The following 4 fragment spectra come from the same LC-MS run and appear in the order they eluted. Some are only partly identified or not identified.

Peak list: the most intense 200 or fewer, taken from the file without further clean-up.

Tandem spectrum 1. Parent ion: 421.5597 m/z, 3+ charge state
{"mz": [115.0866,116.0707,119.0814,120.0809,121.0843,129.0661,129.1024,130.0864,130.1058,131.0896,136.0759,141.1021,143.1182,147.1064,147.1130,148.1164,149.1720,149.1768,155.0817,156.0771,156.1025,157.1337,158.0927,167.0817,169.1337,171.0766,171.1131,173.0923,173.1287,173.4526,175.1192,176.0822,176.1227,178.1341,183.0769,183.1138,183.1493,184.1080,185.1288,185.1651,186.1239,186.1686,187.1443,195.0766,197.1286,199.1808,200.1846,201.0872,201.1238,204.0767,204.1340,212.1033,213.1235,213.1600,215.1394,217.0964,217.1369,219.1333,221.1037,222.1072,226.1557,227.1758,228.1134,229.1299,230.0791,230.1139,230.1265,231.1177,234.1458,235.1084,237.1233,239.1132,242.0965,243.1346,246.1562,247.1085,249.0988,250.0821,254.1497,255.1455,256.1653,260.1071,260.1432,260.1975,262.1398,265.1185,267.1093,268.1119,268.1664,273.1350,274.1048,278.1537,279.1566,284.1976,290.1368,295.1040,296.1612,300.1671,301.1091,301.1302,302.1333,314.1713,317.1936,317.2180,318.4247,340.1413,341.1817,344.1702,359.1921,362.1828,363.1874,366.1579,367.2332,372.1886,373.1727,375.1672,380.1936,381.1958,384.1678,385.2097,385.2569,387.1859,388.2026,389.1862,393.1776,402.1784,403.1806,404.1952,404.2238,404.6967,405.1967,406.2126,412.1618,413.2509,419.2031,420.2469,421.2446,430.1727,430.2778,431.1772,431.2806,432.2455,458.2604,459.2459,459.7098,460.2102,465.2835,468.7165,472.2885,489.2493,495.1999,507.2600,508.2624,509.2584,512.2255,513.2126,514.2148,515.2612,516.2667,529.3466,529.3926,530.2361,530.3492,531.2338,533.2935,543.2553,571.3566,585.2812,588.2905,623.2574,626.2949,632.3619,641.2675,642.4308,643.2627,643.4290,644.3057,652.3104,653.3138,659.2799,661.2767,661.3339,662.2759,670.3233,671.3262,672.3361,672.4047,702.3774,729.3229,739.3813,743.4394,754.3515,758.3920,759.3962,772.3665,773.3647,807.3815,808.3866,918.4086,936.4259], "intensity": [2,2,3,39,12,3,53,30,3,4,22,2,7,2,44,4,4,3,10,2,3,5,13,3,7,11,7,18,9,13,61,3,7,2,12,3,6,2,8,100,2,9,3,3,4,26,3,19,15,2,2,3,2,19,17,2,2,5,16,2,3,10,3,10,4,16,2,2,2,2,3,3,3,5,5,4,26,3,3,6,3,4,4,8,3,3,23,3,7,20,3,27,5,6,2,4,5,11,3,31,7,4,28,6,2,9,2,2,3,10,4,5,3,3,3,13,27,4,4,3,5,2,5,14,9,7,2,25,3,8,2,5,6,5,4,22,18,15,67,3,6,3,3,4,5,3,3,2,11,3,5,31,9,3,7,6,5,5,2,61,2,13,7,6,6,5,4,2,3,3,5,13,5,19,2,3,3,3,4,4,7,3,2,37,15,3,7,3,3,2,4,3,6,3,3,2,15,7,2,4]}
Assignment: VILEHYTQMK via the M+1 peak - 0.99
Explained intensity: 36%
Bonds covered: 8 of 9
Assigned peaks:
| m/z | ion |
|---|---|
| 147.1130 | y_1 |
| 278.1537 | y_2 |
| 406.2126 | y_3 |
| 507.2600 | y_4 |
| 670.3233 | y_5 |
| 807.3815 | y_6 |
| 404.1952 | y_6++ |
| 936.4259 | y_7 |
| 468.7165 | y_7++ |
| 213.1600 | b_2 |
| 129.1024 | y_1-H2O |
| 130.0864 | y_1-NH3 |
| 260.1432 | y_2-H2O |
| 388.2026 | y_3-H2O |
| 389.1862 | y_3-NH3 |
| 489.2493 | y_4-H2O |
| 652.3104 | y_5-H2O |
| 918.4086 | y_7-H2O |
| 459.7098 | y_7-H2O++ |
| 185.1651 | a_2 |
| 362.1828 | internal LEH-H2O |
| 375.1672 | internal YTQ-H2O |
| 380.1936 | internal LEH |
| 384.1678 | internal HYT-H2O |
| 393.1776 | internal YTQ |
| 402.1784 | internal HYT |
| 412.1618 | internal EHY-H2O |
| 430.1727 | internal EHY |
| 530.2361 | internal HYTQ |
| 543.2553 | internal LEHY |
| 136.0759 | Imm-Y |
| 130.1058 | y_1-H2O isotope |
| 131.0896 | y_1-NH3 isotope |
| 148.1164 | y_1 isotope |
| 186.1686 | a_2 isotope |
| 279.1566 | y_2 isotope |
| 363.1874 | internal LEH-H2O isotope |
| 381.1958 | internal LEH isotope |
| 403.1806 | internal HYT isotope |
| 404.6967 | y_6++ isotope |
| 405.1967 | y_6++ 2nd isotope |
| 431.1772 | internal EHY isotope |
| 460.2102 | y_7-H2O++ isotope |
| 508.2624 | y_4 isotope |
| 653.3138 | y_5-H2O isotope |
| 671.3262 | y_5 isotope |
| 808.3866 | y_6 isotope |

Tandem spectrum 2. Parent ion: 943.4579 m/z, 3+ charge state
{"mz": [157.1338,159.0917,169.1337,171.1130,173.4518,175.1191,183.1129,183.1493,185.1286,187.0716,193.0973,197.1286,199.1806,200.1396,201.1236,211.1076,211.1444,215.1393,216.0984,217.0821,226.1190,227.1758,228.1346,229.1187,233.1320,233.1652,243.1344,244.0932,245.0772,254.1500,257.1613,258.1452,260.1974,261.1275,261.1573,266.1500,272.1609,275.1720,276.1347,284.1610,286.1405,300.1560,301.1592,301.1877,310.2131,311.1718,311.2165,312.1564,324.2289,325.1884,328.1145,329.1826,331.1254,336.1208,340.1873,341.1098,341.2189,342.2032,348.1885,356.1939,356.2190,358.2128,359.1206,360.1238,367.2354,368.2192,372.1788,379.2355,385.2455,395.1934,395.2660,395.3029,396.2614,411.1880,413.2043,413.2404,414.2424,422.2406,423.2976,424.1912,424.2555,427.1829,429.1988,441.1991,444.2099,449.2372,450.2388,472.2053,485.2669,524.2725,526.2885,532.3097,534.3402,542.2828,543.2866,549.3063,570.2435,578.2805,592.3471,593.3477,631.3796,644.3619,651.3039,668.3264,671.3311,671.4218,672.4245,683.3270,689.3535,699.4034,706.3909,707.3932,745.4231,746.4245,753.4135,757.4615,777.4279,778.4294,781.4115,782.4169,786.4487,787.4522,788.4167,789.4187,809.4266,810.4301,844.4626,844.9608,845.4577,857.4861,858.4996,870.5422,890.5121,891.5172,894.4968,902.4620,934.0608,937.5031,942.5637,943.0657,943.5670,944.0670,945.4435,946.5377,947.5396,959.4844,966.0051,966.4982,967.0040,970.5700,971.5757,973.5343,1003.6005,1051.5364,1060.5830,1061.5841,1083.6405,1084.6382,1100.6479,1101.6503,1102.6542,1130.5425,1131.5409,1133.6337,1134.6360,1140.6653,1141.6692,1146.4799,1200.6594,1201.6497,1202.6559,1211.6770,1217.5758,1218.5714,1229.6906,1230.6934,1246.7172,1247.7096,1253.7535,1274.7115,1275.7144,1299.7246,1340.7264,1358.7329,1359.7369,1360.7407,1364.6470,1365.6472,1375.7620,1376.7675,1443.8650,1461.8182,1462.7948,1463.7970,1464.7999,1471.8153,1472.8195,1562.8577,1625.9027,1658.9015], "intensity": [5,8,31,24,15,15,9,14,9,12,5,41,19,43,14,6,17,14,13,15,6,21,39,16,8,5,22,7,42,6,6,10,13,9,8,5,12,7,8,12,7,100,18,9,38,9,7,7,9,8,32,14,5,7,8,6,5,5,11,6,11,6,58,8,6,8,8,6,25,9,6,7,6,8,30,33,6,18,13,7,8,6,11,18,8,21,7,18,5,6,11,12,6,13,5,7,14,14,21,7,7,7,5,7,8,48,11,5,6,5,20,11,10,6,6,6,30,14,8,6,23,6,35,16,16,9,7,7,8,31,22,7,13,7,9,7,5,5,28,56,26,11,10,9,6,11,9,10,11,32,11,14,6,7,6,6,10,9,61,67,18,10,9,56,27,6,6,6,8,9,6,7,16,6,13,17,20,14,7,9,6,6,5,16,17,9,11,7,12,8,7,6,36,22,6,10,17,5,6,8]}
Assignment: DENLPVLLPDDIEFSGNGNPLETSNK via the M+1 peak - 0.99
Explained intensity: 15%
Bonds covered: 16 of 25
Assigned peaks:
| m/z | ion |
|---|---|
| 261.1573 | y_2 |
| 348.1885 | y_3 |
| 449.2372 | y_4 |
| 578.2805 | y_5 |
| 788.4167 | y_7 |
| 902.4620 | y_8 |
| 959.4844 | y_9 |
| 1130.5425 | y_11 |
| 1217.5758 | y_12 |
| 1364.6470 | y_13 |
| 245.0772 | b_2 |
| 359.1206 | b_3 |
| 472.2053 | b_4 |
| 668.3264 | b_6 |
| 781.4115 | b_7 |
| 894.4968 | b_8 |
| 341.1098 | b_3-H2O |
| 651.3039 | b_6-NH3 |
| 973.5343 | b_9-H2O |
| 217.0821 | a_2 |
| 331.1254 | a_3 |
| 444.2099 | a_4 |
| 753.4135 | a_7 |
| 360.1238 | b_3 isotope |
| 450.2388 | y_4 isotope |
| 782.4169 | b_7 isotope |
| 789.4187 | y_7 isotope |
| 1131.5409 | y_11 isotope |
| 1218.5714 | y_12 isotope |
| 1365.6472 | y_13 isotope |

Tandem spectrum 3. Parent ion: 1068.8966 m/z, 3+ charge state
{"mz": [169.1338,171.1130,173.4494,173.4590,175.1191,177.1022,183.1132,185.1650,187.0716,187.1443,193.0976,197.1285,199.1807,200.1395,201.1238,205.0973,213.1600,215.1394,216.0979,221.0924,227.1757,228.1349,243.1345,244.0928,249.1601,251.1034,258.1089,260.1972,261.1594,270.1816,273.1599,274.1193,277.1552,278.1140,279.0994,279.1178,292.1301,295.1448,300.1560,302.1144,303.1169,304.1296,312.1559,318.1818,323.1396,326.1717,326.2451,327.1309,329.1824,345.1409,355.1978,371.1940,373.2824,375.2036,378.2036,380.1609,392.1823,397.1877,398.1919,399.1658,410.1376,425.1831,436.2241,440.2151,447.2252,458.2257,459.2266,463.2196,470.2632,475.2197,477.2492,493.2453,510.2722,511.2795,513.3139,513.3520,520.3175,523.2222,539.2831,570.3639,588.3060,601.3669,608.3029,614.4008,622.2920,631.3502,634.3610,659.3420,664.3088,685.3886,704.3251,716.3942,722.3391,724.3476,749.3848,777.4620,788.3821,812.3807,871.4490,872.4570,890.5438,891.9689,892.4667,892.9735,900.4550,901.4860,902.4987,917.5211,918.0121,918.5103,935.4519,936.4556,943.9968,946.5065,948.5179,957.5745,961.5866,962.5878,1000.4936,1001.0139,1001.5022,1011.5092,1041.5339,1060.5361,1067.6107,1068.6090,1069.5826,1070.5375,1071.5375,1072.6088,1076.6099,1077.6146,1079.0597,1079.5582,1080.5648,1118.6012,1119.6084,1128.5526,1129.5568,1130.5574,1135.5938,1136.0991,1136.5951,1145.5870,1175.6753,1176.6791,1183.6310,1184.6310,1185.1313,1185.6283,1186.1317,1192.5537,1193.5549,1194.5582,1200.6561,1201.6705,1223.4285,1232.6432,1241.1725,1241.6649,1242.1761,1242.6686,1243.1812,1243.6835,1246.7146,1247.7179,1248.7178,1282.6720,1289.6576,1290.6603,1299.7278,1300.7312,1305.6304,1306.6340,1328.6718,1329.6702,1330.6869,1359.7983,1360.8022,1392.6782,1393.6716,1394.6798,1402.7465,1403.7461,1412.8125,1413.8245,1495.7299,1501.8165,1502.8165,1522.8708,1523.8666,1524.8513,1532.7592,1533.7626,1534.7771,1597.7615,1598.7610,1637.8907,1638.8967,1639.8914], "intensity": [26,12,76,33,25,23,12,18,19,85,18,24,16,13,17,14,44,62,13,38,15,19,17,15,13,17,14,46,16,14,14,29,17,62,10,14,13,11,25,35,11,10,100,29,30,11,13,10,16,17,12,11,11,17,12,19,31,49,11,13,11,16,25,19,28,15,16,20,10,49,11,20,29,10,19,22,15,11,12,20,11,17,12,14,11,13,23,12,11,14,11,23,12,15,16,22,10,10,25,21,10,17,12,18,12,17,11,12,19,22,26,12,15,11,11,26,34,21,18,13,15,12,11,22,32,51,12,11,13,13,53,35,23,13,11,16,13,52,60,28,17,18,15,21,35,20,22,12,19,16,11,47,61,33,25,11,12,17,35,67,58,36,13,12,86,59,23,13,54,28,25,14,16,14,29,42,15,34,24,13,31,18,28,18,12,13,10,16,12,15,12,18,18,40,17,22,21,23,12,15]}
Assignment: TLYSAGEIVLGVDTNEELVQDKIDNNILK via the M+1 peak - 0.90
Explained intensity: 18%
Bonds covered: 16 of 28
Assigned peaks:
| m/z | ion |
|---|---|
| 260.1972 | y_2 |
| 373.2824 | y_3 |
| 187.1443 | y_3++ |
| 601.3669 | y_5 |
| 716.3942 | y_6 |
| 957.5745 | y_8 |
| 1072.6088 | y_9 |
| 1200.6561 | y_10 |
| 1299.7278 | y_11 |
| 1412.8125 | y_12 |
| 892.9735 | y_15++ |
| 1001.0139 | y_17++ |
| 1079.0597 | y_19++ |
| 1135.5938 | y_20++ |
| 1241.6649 | y_22++ |
| 215.1394 | b_2 |
| 378.2036 | b_3 |
| 722.3391 | b_7 |
| 1183.6310 | y_10-NH3 |
| 1041.5339 | y_18-H2O++ |
| 1070.5375 | y_19-NH3++ |
| 197.1285 | b_2-H2O |
| 447.2252 | b_4-H2O |
| 704.3251 | b_7-H2O |
| 1079.5582 | y_19++ isotope |
| 1136.0991 | y_20++ isotope |
| 1136.5951 | y_20++ 2nd isotope |
| 1184.6310 | y_10-NH3 isotope |
| 1185.6283 | y_10-NH3 2nd isotope |
| 1242.1761 | y_22++ isotope |
| 1242.6686 | y_22++ 2nd isotope |
| 1243.1812 | y_22++ 3rd isotope |
| 1300.7312 | y_11 isotope |
| 1413.8245 | y_12 isotope |

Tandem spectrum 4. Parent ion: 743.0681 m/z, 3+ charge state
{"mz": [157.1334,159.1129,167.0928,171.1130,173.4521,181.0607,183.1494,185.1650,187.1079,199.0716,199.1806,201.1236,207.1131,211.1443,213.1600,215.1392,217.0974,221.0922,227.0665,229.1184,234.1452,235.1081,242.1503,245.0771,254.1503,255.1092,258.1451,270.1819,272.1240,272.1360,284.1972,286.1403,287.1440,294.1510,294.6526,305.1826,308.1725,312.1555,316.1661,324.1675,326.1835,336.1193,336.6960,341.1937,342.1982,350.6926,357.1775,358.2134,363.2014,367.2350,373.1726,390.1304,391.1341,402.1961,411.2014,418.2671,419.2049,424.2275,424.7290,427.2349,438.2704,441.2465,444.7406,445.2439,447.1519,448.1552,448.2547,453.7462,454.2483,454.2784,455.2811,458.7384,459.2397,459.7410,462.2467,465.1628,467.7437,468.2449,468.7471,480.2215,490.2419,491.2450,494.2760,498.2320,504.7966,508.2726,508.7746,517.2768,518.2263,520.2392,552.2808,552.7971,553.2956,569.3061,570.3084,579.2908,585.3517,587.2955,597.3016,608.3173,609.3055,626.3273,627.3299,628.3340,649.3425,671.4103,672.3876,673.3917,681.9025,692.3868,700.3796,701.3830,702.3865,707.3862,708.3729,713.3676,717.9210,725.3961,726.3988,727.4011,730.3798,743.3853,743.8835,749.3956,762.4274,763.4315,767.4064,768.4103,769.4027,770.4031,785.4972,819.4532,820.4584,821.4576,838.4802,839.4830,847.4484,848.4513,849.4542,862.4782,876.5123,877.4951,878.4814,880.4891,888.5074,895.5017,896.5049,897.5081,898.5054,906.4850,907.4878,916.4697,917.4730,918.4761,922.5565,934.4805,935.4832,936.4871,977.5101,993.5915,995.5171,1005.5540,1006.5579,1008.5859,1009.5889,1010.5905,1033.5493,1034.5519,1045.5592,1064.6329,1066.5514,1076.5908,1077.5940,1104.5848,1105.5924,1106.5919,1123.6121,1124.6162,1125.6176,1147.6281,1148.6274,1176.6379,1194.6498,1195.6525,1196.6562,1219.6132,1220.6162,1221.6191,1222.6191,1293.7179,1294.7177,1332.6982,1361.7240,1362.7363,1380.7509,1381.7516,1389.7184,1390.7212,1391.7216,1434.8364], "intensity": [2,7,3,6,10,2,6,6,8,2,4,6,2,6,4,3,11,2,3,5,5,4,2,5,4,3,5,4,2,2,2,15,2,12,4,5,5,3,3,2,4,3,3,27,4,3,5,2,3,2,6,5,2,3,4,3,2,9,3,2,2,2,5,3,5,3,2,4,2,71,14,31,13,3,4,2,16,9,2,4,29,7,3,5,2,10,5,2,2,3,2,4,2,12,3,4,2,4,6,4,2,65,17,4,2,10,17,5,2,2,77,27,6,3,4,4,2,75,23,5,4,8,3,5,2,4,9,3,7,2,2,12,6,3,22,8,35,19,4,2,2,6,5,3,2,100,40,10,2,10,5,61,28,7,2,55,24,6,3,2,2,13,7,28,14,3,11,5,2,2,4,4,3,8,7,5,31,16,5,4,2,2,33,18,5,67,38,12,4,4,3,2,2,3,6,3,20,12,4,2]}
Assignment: DRFAPIFSVADLGIVGDLH[Carbamidomethyl]K - 0.70 or DRFAPIFSVADLGIVGDLHK[Carbamidomethyl] - 0.05
Assigned peaks under the best match:
| m/z | ion |
|---|---|
| 341.1937 | y_2 |
| 454.2784 | y_3 |
| 569.3061 | y_4 |
| 626.3273 | y_5 |
| 725.3961 | y_6 |
| 363.2014 | y_6++ |
| 838.4802 | y_7 |
| 895.5017 | y_8 |
| 448.2547 | y_8++ |
| 1008.5859 | y_9 |
| 504.7966 | y_9++ |
| 1123.6121 | y_10 |
| 1194.6498 | y_11 |
| 1293.7179 | y_12 |
| 1380.7509 | y_13 |
| 272.1360 | b_2 |
| 419.2049 | b_3 |
| 490.2419 | b_4 |
| 587.2955 | b_5 |
| 294.1510 | b_5++ |
| 700.3796 | b_6 |
| 350.6926 | b_6++ |
| 847.4484 | b_7 |
| 424.2275 | b_7++ |
| 934.4805 | b_8 |
| 467.7437 | b_8++ |
| 1033.5493 | b_9 |
| 517.2768 | b_9++ |
| 1104.5848 | b_10 |
| 552.7971 | b_10++ |
| 1219.6132 | b_11 |
| 1332.6982 | b_12 |
| 1389.7184 | b_13 |
| 324.1675 | y_2-NH3 |
| 552.2808 | y_4-NH3 |
| 608.3173 | y_5-H2O |
| 609.3055 | y_5-NH3 |
| 707.3862 | y_6-H2O |
| 708.3729 | y_6-NH3 |
| 877.4951 | y_8-H2O |
| 878.4814 | y_8-NH3 |
| 1176.6379 | y_11-H2O |
| 1362.7363 | y_13-H2O |
| 255.1092 | b_2-NH3 |
| 916.4697 | b_8-H2O |
| 458.7384 | b_8-H2O++ |
| 508.2726 | b_9-H2O++ |
| 462.2467 | a_4 |
| 672.3876 | a_6 |
| 819.4532 | a_7 |
| 906.4850 | a_8 |
| 1005.5540 | a_9 |
| 1076.5908 | a_10 |
| 1361.7240 | a_13 |
| 159.1129 | internal SV-CO |
| 171.1130 | internal VA |
| 183.1494 | internal PI-CO |
| 185.1650 | internal IV-CO |
| 187.1079 | internal SV |
| 201.1236 | internal DL-CO |
| 207.1131 | internal FS-CO |
| 211.1443 | internal PI |
| 213.1600 | internal IV |
| 217.0974 | internal FS-H2O |
| 229.1184 | internal DL |
| 235.1081 | internal FS |
| 258.1451 | internal SVA |
| 270.1819 | internal GIV |
| 272.1240 | internal VGD |
| 284.1972 | internal LGI |
| 286.1403 | internal VAD |
| 308.1725 | internal LH[Carbamidomethyl] |
| 316.1661 | internal FAP |
| 357.1775 | internal ADLG |
| 358.2134 | internal PIF |
| 373.1726 | internal SVAD |
| 445.2439 | internal PIFS |
| 480.2215 | internal GDLH[Carbamidomethyl] |
| 287.1440 | internal VAD isotope |
| 294.6526 | b_5++ isotope |
| 342.1982 | y_2 isotope |
| 424.7290 | b_7++ isotope |
| 455.2811 | y_3 isotope |
| 459.2397 | b_8-H2O++ isotope |
| 459.7410 | b_8-H2O++ 2nd isotope |
| 468.2449 | b_8++ isotope |
| 468.7471 | b_8++ 2nd isotope |
| 491.2450 | b_4 isotope |
| 508.7746 | b_9-H2O++ isotope |
| 553.2956 | b_10++ isotope |
| 570.3084 | y_4 isotope |
| 627.3299 | y_5 isotope |
| 628.3340 | y_5 2nd isotope |
| 673.3917 | a_6 isotope |
| 701.3830 | b_6 isotope |
| 702.3865 | b_6 2nd isotope |
| 726.3988 | y_6 isotope |
| 727.4011 | y_6 2nd isotope |
| 820.4584 | a_7 isotope |
| 821.4576 | a_7 2nd isotope |
| 839.4830 | y_7 isotope |
| 848.4513 | b_7 isotope |
| 849.4542 | b_7 2nd isotope |
| 896.5049 | y_8 isotope |
| 897.5081 | y_8 2nd isotope |
| 898.5054 | y_8 3rd isotope |
| 907.4878 | a_8 isotope |
| 917.4730 | b_8-H2O isotope |
| 918.4761 | b_8-H2O 2nd isotope |
| 935.4832 | b_8 isotope |
| 936.4871 | b_8 2nd isotope |
| 1006.5579 | a_9 isotope |
| 1009.5889 | y_9 isotope |
| 1010.5905 | y_9 2nd isotope |
| 1034.5519 | b_9 isotope |
| 1077.5940 | a_10 isotope |
| 1105.5924 | b_10 isotope |
| 1106.5919 | b_10 2nd isotope |
| 1124.6162 | y_10 isotope |
| 1125.6176 | y_10 2nd isotope |
| 1195.6525 | y_11 isotope |
| 1196.6562 | y_11 2nd isotope |
| 1220.6162 | b_11 isotope |
| 1221.6191 | b_11 2nd isotope |
| 1222.6191 | b_11 3rd isotope |
| 1294.7177 | y_12 isotope |
| 1381.7516 | y_13 isotope |
| 1390.7212 | b_13 isotope |
| 1391.7216 | b_13 2nd isotope |

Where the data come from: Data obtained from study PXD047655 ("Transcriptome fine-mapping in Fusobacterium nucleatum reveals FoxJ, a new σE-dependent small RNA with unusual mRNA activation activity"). The biological material was derived from Fusobacterium nucleatum subsp. nucleatum ATCC 23726. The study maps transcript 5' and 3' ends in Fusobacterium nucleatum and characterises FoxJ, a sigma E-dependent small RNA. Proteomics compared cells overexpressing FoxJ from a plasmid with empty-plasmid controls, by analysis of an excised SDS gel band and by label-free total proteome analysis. The sample: strain: ATCC 23726; material: cells; genome: NZ_CP028109.1. Enzyme: trypsin. The measurements used Orbitrap Fusion as the mass spectrometer and HCD for fragmentation.